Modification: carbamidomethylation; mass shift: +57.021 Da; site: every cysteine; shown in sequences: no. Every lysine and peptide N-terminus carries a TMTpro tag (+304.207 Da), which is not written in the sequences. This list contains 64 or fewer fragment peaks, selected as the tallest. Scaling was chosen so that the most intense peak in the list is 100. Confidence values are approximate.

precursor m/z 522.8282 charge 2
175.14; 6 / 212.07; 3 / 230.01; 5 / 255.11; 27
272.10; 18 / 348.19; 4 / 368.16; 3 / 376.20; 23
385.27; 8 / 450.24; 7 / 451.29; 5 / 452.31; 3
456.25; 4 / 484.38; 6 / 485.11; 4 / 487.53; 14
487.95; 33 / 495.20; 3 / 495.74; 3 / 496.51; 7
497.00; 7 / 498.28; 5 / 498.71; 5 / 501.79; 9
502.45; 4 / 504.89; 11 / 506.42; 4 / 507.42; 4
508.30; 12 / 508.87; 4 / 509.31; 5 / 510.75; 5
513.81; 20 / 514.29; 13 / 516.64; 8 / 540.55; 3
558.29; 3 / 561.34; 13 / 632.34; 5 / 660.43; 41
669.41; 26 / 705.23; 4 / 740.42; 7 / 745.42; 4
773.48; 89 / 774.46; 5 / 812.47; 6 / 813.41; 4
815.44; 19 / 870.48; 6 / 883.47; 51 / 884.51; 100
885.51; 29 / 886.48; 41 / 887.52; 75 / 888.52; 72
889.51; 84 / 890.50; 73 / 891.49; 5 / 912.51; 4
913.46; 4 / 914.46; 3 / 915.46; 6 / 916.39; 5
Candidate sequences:
1. AGQVIPR: 65%
2. AGQVLPR: 30%
Precursor neutral mass: 1043.642 Da
Identified fragments under the best match: 773.48 is b(5), 660.43 is b(4), 255.11 is y(2)-NH3, 669.41 is y(6), 376.20 is b(1), 513.81 is precursor-H2O++, 272.10 is y(2), 561.34 is b(3), 385.27 is y(3), 175.14 is y(1), 870.48 is b(6), 484.38 is y(4), 774.46 is b(5) 13C, 348.19 is a(1)

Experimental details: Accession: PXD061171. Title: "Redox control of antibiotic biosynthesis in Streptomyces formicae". This one is from Streptomyces formicae. Sample details: material: whole-cell biomass; medium: SFM agar; time: 5 days growth. Digested with trypsin. Instrument: Orbitrap Eclipse (fragmentation by CID). Fragments were measured at unit resolution, so match them within 0.5 m/z.